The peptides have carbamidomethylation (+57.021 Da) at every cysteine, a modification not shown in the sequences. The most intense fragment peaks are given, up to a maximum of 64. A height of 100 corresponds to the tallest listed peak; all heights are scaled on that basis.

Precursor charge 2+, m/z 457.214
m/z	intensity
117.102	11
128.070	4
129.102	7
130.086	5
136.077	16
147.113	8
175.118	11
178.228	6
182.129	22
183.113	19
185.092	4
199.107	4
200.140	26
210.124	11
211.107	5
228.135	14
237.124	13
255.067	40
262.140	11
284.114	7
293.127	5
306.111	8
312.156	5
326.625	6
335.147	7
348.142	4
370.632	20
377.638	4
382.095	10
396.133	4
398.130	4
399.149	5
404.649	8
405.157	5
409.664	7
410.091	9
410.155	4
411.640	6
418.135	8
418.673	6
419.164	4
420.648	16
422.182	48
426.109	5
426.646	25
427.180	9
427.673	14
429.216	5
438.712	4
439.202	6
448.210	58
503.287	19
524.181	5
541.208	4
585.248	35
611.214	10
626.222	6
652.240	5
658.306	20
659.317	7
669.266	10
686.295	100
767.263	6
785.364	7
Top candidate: NLTYSCR
Estimated probability: 0.98
PTMs: only the fixed ones
Monoisotopic mass: 912.4124 Da
Share of listed intensity explained: 44%
Organism: Mus musculus
Neutral mass: 912.413 Da
Fragment ions: {"136.077": "imm(Y)", "175.118": "y1", "200.140": "a2", "210.124": "b2-18", "211.107": "b2-17", "228.135": "b2", "293.127": "y4^2", "312.156": "b3-17", "335.147": "y2", "405.157": "y3-17", "422.182": "y3", "448.210": "precursor-18^2", "585.248": "y4", "669.266": "y5-17", "686.295": "y5"}

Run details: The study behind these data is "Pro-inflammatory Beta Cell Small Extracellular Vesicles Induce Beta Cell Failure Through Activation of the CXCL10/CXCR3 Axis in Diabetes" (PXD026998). Derived from Mus musculus. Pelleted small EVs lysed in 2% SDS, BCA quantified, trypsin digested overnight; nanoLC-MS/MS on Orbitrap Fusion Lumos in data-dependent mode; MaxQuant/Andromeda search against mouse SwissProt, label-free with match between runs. Recorded for this sample: strain: MIN6; material: small extracellular vesicles from beta cells; treatment: pro-inflammatory cytokines. Proteins were proteolysed with trypsin. Run on Orbitrap Fusion Lumos, fragmented with HCD.